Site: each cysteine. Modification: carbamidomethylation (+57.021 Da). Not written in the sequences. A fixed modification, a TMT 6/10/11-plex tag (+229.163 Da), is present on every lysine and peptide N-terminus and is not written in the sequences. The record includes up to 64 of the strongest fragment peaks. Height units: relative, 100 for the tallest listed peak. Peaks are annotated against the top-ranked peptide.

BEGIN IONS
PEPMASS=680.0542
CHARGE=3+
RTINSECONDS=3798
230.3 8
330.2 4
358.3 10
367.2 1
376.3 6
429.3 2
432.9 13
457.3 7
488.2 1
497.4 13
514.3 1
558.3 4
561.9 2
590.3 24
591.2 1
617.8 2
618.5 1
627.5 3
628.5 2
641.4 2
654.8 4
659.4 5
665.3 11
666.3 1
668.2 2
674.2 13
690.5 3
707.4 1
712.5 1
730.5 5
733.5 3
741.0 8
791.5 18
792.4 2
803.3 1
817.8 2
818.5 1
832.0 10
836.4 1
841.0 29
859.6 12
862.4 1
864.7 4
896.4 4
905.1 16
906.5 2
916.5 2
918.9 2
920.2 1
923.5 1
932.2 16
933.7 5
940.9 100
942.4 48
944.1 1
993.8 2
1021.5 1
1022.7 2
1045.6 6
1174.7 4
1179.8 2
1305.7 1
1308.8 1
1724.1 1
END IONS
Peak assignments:
| m/z | ion |
|---|---|
| 841.0 | y11 2+ |
| 590.3 | y6 2+ |
| 791.5 | y10 2+ |
| 674.2 | p-H2O 3+ |
| 497.4 | y4 2+ |
| 432.9 | y3 2+ |
| 859.6 | b6 |
| 358.3 | b1 |
| 832.0 | b11 2+ or y11-H2O 2+ |
| 741.0 | y9 2+ |
| 457.3 | b2 |
| 376.3 | y1 |
| 1045.6 | b8 |
| 659.4 | b4 |
| 730.5 | b5 |
| 558.3 | b3 |
| 654.8 | y7 2+ |
| 1174.7 | b9 |
| 864.7 | y3 |
| 690.5 | y8 2+ |
| 733.5 | y2 |
| 1179.8 | y6 |
| 916.5 | b7 |
Shortlist:
- QVTTAEGEEMKK [99%]
Molecular formula: C79[13C]12H155N18[15N]3O28S | Error: +1.1 ppm | Bond coverage: 11 of 11 | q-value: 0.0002 | Protein match: Rho-related protein racB (PAPYR_7074, A0ABQ8UFD9) | Location: 126-137 | Residues whose order the peaks leave open: none

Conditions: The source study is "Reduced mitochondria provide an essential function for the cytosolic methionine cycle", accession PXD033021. The sample comes from Paratrimastix pyriformis. Sample conditions: material: cells; tmt channels: differential centrifugation subcellular fractions (LOPIT). The proteins were cleaved with trypsin. The peptide ions were fragmented by CID; the mass spectrometer was Orbitrap Fusion. Fragment tolerance: 0.5 m/z.